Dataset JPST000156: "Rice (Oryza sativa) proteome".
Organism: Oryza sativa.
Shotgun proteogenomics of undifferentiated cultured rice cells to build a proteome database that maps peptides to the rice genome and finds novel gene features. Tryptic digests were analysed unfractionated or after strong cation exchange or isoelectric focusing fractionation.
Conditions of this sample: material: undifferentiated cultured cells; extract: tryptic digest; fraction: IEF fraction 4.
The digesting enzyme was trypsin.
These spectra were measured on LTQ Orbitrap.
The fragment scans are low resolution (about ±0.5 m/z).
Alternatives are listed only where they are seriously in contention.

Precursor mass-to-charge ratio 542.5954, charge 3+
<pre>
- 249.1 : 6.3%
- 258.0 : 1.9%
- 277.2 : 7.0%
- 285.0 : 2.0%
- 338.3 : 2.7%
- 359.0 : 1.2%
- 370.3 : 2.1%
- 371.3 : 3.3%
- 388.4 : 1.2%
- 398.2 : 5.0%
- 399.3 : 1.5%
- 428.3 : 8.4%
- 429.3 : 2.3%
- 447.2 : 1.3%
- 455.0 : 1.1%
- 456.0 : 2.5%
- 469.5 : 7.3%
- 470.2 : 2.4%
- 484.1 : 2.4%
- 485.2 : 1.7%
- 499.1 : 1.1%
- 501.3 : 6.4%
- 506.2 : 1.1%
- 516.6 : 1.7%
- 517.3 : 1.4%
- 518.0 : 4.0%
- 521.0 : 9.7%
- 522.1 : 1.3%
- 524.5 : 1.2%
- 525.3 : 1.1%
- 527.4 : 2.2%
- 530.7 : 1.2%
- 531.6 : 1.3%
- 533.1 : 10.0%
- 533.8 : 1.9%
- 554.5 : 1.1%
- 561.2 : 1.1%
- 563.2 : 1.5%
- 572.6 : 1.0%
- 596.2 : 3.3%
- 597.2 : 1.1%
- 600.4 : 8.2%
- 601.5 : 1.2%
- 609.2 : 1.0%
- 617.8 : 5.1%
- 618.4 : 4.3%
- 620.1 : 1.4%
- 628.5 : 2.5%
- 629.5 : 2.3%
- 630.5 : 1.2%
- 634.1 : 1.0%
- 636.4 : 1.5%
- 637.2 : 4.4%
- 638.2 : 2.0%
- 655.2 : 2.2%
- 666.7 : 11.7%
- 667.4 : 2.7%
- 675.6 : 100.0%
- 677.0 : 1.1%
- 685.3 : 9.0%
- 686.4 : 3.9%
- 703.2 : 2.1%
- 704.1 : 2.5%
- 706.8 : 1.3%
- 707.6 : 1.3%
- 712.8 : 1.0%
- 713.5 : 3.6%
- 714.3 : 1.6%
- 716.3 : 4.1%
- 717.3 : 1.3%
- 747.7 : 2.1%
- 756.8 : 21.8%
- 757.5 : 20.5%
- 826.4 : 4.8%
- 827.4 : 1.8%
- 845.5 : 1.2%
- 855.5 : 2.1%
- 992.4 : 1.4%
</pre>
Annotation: y2 at 338.3, y3 at 501.3, y5 at 716.3, y9^2 at 617.8, y10^2 at 675.6, y11^2 at 756.8, b2 at 277.2, b7^2 at 456.0, a2 at 249.1, y10-18^2 or y10-17^2 at 666.7, y5 isotope at 717.3
First choice: IYDNKFESQYYR
Conf.: 0.99
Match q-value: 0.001
Precursor neutral mass: 1624.764 Da
Order not fixed by the main ion series: N4-E7, S8-Q9, Y11-R12